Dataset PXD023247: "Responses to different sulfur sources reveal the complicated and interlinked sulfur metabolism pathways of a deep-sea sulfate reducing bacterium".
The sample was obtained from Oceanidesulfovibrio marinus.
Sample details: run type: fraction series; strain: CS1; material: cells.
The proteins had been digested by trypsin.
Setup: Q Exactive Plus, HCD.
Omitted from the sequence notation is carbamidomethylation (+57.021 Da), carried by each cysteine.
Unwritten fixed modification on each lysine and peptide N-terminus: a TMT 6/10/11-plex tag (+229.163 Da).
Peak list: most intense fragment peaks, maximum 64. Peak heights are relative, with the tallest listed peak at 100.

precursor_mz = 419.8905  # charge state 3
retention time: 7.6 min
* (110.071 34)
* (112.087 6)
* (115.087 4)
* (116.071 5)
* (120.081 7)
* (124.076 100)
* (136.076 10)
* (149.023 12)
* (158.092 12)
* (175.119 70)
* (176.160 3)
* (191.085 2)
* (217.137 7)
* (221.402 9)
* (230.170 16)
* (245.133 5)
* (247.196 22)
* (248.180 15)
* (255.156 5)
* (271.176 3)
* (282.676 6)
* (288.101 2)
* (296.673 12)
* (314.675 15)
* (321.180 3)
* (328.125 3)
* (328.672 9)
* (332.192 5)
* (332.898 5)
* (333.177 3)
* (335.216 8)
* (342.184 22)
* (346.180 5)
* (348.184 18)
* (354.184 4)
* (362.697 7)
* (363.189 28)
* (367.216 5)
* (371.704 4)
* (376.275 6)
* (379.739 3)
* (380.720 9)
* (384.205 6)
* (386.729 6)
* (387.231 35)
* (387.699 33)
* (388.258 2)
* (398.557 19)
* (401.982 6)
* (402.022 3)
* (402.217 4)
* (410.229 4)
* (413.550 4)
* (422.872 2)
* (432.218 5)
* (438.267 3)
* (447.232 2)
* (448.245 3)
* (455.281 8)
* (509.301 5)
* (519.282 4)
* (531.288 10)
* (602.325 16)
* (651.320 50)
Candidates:
1. AM[+15.9949]AHAVQER (99%)
Mods: oxidation on M2
Chemical formula: C49[13C]4H89N16[15N]O16S
Precursor mass error: -0.1 ppm
Intensity explained: 28%
Bonds covered: 6 of 8
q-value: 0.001
Protein's organism: Oceanidesulfovibrio marinus
Measured neutral mass: 1256.650 Da
Order not shown by the fragments: A1-M2, Q7-E8
Labelled peaks:
* (110.071 34) H immonium
* (112.087 6) R-NH3 immonium
* (115.087 4) unknown
* (116.071 5) unknown
* (120.081 7) unknown
* (124.076 100) unknown
* (136.076 10) unknown
* (149.023 12) unknown
* (158.092 12) y1-NH3
* (175.119 70) y1
* (176.160 3) unknown
* (191.085 2) unknown
* (217.137 7) unknown
* (221.402 9) unknown
* (230.170 16) whole tag
* (245.133 5) unknown
* (247.196 22) unknown
* (248.180 15) unknown
* (255.156 5) unknown
* (271.176 3) unknown
* (282.676 6) unknown
* (288.101 2) unknown
* (296.673 12) unknown
* (314.675 15) unknown
* (321.180 3) unknown
* (328.125 3) unknown
* (328.672 9) b4++
* (332.192 5) unknown
* (332.898 5) unknown
* (333.177 3) unknown
* (335.216 8) unknown
* (342.184 22) unknown
* (346.180 5) unknown
* (348.184 18) unknown
* (354.184 4) unknown
* (362.697 7) unknown
* (363.189 28) unknown
* (367.216 5) unknown
* (371.704 4) unknown
* (376.275 6) unknown
* (379.739 3) unknown
* (380.720 9) unknown
* (384.205 6) unknown
* (386.729 6) unknown
* (387.231 35) unknown
* (387.699 33) unknown
* (388.258 2) unknown
* (398.557 19) precursor-CH4SO+++
* (401.982 6) unknown
* (402.022 3) unknown
* (402.217 4) unknown
* (410.229 4) unknown
* (413.550 4) unknown
* (422.872 2) unknown
* (432.218 5) y3
* (438.267 3) unknown
* (447.232 2) unknown
* (448.245 3) b2
* (455.281 8) b3-CH4SO
* (509.301 5) unknown
* (519.282 4) b3
* (531.288 10) y4
* (602.325 16) y5
* (651.320 50) unknown